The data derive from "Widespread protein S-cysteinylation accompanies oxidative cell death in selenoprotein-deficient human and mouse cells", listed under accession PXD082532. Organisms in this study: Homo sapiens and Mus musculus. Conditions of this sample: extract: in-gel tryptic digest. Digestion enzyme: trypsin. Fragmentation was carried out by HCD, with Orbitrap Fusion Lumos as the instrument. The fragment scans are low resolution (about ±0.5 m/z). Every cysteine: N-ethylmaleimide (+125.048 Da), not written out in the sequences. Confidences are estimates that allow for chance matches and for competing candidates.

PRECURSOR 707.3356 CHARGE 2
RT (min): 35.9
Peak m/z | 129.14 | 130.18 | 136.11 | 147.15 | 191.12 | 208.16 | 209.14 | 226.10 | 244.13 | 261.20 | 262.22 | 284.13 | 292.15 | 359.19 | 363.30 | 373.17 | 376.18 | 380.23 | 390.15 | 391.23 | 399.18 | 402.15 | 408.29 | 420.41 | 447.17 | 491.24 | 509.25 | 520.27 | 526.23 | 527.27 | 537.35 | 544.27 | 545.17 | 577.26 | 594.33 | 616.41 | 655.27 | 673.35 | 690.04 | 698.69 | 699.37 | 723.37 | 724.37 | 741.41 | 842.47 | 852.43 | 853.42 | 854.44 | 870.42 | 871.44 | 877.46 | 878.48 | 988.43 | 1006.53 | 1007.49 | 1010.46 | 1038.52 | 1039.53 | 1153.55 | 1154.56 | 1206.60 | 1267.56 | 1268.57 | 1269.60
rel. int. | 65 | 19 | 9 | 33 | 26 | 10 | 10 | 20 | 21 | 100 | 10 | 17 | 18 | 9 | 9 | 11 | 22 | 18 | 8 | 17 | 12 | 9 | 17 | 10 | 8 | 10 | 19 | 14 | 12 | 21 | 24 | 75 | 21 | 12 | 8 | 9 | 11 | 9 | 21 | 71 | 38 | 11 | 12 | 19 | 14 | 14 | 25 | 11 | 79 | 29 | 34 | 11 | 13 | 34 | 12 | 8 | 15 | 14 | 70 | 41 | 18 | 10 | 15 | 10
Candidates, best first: no reliable match
Observed mass: 1412.657 Da